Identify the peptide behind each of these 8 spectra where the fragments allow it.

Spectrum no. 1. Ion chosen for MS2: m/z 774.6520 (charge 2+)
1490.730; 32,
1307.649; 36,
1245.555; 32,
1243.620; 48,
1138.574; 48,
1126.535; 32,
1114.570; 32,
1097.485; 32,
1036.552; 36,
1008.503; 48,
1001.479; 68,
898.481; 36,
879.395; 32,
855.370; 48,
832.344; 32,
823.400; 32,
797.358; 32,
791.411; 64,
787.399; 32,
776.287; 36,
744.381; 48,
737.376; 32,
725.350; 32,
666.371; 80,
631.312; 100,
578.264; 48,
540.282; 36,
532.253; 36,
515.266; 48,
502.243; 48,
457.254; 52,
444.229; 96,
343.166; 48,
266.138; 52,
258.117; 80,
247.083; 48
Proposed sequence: unidentified

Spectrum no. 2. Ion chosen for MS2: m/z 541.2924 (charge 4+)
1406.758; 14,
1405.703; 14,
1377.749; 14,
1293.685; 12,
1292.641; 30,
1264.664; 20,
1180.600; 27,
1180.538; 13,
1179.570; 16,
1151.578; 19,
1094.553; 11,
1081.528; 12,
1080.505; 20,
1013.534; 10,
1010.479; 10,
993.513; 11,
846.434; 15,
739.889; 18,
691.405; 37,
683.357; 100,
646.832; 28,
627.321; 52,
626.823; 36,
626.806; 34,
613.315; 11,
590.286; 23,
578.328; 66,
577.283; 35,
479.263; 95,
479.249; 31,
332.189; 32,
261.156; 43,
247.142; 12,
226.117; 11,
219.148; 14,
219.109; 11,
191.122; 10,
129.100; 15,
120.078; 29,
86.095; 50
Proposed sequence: none found

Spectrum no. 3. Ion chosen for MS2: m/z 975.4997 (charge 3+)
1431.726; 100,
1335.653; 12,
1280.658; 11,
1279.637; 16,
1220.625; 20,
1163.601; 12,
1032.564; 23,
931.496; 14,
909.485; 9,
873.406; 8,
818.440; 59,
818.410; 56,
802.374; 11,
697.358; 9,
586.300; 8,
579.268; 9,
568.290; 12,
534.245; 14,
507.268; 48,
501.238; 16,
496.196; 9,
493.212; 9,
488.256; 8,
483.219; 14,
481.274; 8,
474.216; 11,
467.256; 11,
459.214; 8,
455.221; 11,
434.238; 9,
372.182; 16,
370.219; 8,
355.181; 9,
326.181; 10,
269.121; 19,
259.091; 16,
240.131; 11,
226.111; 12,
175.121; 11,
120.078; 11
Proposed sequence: no peptide assigned

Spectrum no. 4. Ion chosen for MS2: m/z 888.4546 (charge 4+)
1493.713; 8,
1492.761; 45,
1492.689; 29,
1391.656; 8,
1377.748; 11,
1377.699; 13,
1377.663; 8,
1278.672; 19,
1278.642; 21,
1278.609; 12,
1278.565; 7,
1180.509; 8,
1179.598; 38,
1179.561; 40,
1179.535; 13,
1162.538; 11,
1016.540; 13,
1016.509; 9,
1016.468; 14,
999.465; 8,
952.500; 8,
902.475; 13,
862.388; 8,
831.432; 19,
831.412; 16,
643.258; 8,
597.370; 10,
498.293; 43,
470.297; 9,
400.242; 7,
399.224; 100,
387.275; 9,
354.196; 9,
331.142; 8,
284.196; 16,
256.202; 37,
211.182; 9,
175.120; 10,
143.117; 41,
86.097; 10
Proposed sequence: none found

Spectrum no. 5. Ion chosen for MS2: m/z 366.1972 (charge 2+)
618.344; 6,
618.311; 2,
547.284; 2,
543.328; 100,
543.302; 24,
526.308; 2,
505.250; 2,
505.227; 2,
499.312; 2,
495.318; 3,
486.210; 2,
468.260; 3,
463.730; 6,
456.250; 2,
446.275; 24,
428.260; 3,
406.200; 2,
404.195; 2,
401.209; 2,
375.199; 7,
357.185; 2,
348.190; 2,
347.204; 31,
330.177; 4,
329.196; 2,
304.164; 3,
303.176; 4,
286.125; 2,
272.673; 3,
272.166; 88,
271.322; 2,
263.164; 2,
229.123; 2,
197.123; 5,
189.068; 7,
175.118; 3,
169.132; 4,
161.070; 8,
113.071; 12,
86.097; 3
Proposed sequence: GMPVTAR (leaning)
Annotation: y5+ = 543.328 | y5++ = 272.166 | y3+ = 347.204 | y4+ = 446.275 | b2+ = 189.068 | y3-NH3+ = 330.177 | y4-H2O+ = 428.260 | y1+ = 175.118 | y5-NH3+ = 526.308 | y5-H2O++ = 263.164 | precursor-H2O++ = 357.185 | y3-H2O+ = 329.196 | b3+ = 286.125

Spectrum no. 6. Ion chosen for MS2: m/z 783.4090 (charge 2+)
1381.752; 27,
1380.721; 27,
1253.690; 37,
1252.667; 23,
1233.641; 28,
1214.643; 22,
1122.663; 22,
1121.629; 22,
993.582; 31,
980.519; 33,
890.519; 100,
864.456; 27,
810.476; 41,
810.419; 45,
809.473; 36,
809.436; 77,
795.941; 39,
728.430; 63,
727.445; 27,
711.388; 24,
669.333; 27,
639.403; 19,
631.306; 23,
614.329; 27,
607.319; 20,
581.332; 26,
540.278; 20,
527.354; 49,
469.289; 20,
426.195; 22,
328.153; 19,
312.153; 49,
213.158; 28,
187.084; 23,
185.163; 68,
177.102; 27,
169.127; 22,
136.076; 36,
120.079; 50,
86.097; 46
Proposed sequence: GGAIRMGIFSSRGEK (doubtful)
Annotation: imm. F = 120.079 | imm. L/I = 86.097 | y7+ = 810.419 | y9+ = 980.519 | b12+ = 1233.641 | y12+ = 1380.721

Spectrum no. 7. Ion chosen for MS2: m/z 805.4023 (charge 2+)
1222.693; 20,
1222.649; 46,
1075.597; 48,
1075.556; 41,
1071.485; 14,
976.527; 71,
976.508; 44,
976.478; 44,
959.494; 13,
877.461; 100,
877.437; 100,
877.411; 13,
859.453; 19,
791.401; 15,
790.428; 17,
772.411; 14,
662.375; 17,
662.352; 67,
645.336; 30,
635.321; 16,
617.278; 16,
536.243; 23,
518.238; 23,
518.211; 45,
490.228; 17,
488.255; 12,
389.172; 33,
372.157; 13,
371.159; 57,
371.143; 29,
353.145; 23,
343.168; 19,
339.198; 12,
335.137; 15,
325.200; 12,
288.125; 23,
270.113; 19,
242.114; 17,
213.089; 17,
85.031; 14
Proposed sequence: unknown

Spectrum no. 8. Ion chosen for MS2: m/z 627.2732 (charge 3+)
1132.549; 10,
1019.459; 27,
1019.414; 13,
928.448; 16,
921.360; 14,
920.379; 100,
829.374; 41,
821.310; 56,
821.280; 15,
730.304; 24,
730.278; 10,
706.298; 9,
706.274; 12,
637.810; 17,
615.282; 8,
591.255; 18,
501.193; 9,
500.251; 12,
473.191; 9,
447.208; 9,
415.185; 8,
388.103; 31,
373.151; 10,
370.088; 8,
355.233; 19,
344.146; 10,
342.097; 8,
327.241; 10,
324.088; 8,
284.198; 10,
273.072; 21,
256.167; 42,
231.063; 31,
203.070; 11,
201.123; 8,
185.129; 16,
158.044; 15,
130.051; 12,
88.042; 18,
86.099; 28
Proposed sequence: none found

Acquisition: This one is from Homo sapiens. Digestion protease: trypsin. Data were collected on TripleTOF 5600.